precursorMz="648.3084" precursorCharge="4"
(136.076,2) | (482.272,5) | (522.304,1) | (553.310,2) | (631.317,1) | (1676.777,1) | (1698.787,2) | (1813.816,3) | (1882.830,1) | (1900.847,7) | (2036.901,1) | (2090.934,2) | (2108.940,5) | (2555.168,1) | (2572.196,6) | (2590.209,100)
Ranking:
  RLPDAHSDYARYSGSYNDYLRA 90%
PTMs: none
Chemical formula: C113H164N34O37
Calculated monoisotopic mass: 2589.1997 Da
Intensity explained: 93%
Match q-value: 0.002
Protein: RNA-binding protein 14 (RBM14, Q96PK6)
Location: 637-658
Organism: Homo sapiens
Explained peaks: 136.076: imm. Y | 482.272: b(4) | 522.304: y(4) | 553.310: b(5) | 1676.777: b(15) | 1698.787: y(14) | 1813.816: y(15) | 1882.830: y(16)-18 | 1900.847: y(16) | 2090.934: y(18)-18 | 2108.940: y(18) | 2590.209: prec

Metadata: Organism(s): Homo sapiens. Recorded for this sample: run type: fraction series; strain: SK-N-MC expressing HLA-A*02:01; material: cells; health: Ewing sarcoma; treatment: untreated; extract: HLA class I peptides (bb7.2 immunoprecipitation); fraction: 10. No protease was used to prepare these peptides. MS used: Orbitrap Fusion.